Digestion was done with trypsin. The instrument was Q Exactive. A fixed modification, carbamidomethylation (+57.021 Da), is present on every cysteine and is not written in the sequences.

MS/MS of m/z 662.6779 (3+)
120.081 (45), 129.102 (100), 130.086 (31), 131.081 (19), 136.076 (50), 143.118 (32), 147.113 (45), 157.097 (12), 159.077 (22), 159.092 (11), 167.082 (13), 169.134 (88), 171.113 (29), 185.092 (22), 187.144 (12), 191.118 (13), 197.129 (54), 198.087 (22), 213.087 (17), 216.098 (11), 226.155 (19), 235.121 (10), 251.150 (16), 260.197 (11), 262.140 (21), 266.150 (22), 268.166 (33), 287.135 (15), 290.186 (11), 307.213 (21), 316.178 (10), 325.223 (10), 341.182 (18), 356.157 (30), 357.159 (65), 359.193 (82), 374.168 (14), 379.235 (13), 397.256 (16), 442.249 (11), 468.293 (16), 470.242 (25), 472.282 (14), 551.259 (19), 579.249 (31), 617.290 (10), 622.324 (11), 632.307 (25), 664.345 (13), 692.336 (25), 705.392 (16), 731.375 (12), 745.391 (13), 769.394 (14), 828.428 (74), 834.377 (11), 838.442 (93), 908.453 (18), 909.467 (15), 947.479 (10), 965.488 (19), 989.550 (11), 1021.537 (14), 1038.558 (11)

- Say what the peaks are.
  y1	147.113
y2	262.140
y3	359.193
y4	472.282
y5	632.307
y6	731.375
y7	828.428
y8	965.488
b2	226.155
b3	325.223
b7	745.391
b8	908.453
b9	1021.537
y1-H2O	129.102
y1-NH3	130.086
y3-H2O	341.182
y8-H2O	947.479
b3-H2O	307.213
b4-NH3	379.235
internal PVA	268.166
internal PVC	357.159
internal PVCL	470.242
internal PVAFSD	617.290
Imm-F	120.081
Imm-Y	136.076

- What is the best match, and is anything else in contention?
  KPVAFSDYIHPVCLPDK
Probability correct: 99%

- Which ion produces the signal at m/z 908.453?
  m/z 908.453 is identified as b8, representing the first 8 residues (KPVAFSDY), charge 1+.

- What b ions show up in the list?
  b2, b3, b7, b8 and b9.

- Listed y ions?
  y1, y2, y3, y4, y5, y6, y7 and y8.